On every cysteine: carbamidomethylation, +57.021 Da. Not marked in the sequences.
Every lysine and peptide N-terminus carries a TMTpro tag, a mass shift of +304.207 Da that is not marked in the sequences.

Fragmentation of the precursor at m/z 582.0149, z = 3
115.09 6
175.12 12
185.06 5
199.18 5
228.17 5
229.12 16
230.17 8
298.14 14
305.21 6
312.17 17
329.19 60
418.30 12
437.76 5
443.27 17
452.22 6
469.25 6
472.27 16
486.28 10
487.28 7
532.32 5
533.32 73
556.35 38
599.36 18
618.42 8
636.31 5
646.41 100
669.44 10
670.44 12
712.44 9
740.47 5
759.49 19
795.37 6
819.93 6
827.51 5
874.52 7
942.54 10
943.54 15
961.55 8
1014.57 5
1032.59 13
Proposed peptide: IDILDSALLR(cit)PGR
How sure: strong
Mods: citrullination on R10; Chemical formula: C71[13C]7H135N19[15N]2O23; Calculated mass: 1743.0215 Da; Precursor mass error: +0.8 ppm; Bond coverage: 11 of 12; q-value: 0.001; From protein: 26S proteasome regulatory subunit 8 (PSMC5, P62195); Precursor neutral mass: 1743.023 Da; Residues whose order the peaks leave open: P11-G12
Peak assignments: y_1 175.12 | int. DI 229.12 | whole tag 305.21 | y_3-NH3 312.17 | y_3 329.19 | b_1 418.30 | y_4-NH3 469.25 | y_4 486.28 | b_2 533.32 | y_5 599.36 | a_3 618.42 | b_3 646.41 | y_6 712.44 | b_4 759.49 | b_5 874.52 | b_6-H2O 943.54 | b_6 961.55 | b_7-H2O 1014.57 | b_7 1032.59

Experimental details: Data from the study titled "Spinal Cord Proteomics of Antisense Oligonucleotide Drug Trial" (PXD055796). Sample species: Homo sapiens. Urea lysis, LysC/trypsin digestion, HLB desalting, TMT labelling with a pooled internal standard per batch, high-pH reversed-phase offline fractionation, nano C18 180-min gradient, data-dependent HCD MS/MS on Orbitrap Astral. Sample conditions: run type: fraction series; material: spinal cord tissue; extract: high-pH reversed-phase peptide fraction; fraction: 05. Enzyme: trypsin. MS instrument: Orbitrap Astral | fragmentation: HCD.